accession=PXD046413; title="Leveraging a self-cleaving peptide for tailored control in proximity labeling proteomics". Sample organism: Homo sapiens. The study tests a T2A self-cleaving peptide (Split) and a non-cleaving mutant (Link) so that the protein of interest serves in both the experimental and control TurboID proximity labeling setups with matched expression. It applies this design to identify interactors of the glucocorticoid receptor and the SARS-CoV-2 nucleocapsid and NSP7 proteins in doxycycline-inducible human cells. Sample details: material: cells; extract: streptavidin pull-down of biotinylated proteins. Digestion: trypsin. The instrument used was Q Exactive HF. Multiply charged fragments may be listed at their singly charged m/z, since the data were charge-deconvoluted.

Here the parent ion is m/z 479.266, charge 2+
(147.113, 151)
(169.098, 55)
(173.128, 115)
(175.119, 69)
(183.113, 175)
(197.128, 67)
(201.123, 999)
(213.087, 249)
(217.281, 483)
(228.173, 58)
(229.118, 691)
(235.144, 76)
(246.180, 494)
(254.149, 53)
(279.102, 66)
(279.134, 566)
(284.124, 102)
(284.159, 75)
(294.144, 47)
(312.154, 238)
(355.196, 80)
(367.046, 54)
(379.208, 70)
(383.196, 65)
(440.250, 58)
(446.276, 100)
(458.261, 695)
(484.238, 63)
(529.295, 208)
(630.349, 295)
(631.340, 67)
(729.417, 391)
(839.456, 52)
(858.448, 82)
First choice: VEVTAPDVK
Confidence: near certain
Other contenders: none
Elemental formula: C42H72N10O15; Bonds covered: 7 of 8; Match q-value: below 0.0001; Protein match: Protein AHNAK2 (AHNAK2, Q8IVF2); Species: Homo sapiens; Measured neutral mass: 956.517 Da; Order not shown by the fragments: P6-D7
Matched peaks:
147.113 → y1 +K
246.180 → y2 +V
458.261 → y4 +PD
529.295 → y5 +A
630.349 → y6 +T
729.417 → y7 +V
858.448 → y8 +E
229.118 → b2 +VE
228.173 → y2-H2O
440.250 → y4-H2O
201.123 → a2
169.098 → int AP
213.087 → int PD
284.124 → int APD
312.154 → int PDV